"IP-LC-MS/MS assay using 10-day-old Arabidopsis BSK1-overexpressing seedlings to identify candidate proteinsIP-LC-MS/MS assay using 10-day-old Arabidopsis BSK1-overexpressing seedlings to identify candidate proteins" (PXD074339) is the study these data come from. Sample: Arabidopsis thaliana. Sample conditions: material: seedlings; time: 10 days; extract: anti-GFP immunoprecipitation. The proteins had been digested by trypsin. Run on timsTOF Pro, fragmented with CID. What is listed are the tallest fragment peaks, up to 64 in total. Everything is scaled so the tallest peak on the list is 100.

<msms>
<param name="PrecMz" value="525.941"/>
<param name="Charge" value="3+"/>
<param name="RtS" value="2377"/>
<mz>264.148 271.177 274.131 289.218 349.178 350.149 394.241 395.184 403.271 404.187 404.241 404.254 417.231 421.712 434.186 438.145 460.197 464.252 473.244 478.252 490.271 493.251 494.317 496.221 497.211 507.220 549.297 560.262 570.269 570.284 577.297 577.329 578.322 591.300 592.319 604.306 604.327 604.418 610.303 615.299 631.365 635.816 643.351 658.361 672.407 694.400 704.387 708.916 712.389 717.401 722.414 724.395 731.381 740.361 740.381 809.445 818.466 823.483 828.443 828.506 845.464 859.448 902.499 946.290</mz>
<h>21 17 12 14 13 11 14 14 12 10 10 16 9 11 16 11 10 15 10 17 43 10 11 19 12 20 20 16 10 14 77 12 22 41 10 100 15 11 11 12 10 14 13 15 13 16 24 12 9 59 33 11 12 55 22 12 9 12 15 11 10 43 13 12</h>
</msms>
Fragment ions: y2-NH3 = 271.177 | b2 = 274.131 | b7-NH3^2 = 421.712 | y4-NH3 = 473.244 | b8-NH3^2 = 478.252 | y4 = 490.271 | b4 = 577.297 | y5 = 604.306 | b11-H2O^2 = 635.816 | y11-NH3^2 = 643.351 | y6 = 717.401 | b6 = 731.381 | y7-NH3 = 828.443 | y7 = 845.464 | b7 = 859.448
First choice: C[Carbamidomethyl]LRFPGQLNSDLR - fairly confident
Calculated monoisotopic mass: 1574.7987 Da
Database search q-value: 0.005
Measured neutral mass: 1574.801 Da
Specificity: one end was not made by the enzyme
Order not shown by the fragments: C1-L2, R3-F4, P5-G6, S10-R13